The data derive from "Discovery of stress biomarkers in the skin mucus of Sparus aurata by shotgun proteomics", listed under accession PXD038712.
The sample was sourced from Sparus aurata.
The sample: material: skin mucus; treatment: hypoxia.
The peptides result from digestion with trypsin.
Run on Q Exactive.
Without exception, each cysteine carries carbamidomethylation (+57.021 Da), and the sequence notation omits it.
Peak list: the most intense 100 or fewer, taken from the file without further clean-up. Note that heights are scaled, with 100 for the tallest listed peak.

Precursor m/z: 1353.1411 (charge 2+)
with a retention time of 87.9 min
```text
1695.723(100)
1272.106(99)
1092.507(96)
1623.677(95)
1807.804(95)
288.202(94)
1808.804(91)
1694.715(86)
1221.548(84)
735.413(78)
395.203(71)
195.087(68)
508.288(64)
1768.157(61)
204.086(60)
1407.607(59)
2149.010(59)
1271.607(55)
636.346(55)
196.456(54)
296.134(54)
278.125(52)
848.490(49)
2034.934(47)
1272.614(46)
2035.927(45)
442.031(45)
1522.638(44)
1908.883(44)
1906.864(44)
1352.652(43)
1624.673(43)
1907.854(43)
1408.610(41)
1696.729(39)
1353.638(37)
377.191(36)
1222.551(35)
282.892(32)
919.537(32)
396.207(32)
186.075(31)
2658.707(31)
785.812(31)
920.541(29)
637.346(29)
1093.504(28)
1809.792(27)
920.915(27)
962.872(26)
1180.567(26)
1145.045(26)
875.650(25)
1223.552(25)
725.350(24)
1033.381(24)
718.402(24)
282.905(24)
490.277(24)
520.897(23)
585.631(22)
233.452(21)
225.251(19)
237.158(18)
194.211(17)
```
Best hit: GHTVIQVLATDADEPNNYNSDLRY - 90%
PTMs: none
Elemental formula: C116H177N33O42
Backbone bonds with an ion: 8 of 23
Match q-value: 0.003
From protein: Cadherin-1 (CDH1, A0A0E3DBY0)
Location: 302-325
Neutral mass: 2704.268 Da
Specificity: one end was not made by the enzyme
Peak annotations: 735.41: b7; 395.20: b4; 195.09: b2; 508.29: b5; 636.35: b6; 296.13: b3; 278.13: b3-H2O; 848.49: b8; 2034.93: b19-H2O; 2035.93: b19-H2O iso1; 377.19: b4-H2O; 919.54: b9; 396.21: b4 iso1; 920.54: b9 iso1; 637.35: b6 iso1; 490.28: b5-H2O